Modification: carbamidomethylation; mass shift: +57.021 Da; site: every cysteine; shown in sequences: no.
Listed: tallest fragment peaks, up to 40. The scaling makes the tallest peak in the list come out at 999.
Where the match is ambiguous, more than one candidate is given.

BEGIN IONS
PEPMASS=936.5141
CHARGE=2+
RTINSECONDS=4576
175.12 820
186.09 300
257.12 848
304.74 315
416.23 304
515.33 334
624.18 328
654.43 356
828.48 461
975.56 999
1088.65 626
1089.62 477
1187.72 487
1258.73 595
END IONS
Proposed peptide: GQAVEEAVLFLAEVAVAR
Est. probability: 0.99
Modifications: none; Precursor mass error: -0.9 ppm; Intensity explained: 75%; Bonds covered: 9 of 17; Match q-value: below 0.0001; Source protein: ATP synthase subunit b-delta (atpFH, P9WPV3); Location: 355-372; Measured neutral mass: 1871.014 Da
Matched peaks: 175.12 y(1); 186.09 b(2); 257.12 b(3); 515.33 y(5); 828.48 y(8); 975.56 y(9); 1088.65 y(10); 1187.72 y(11); 1258.73 y(12)

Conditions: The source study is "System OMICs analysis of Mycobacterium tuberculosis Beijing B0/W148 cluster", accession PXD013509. Organism of origin: Mycobacterium tuberculosis. Sample details: material: cells; medium: Middlebrook 7H9 with OADC; extract: whole-cell lysate, in-gel trypsin digest. Digested with trypsin. Which instrument? Q Exactive.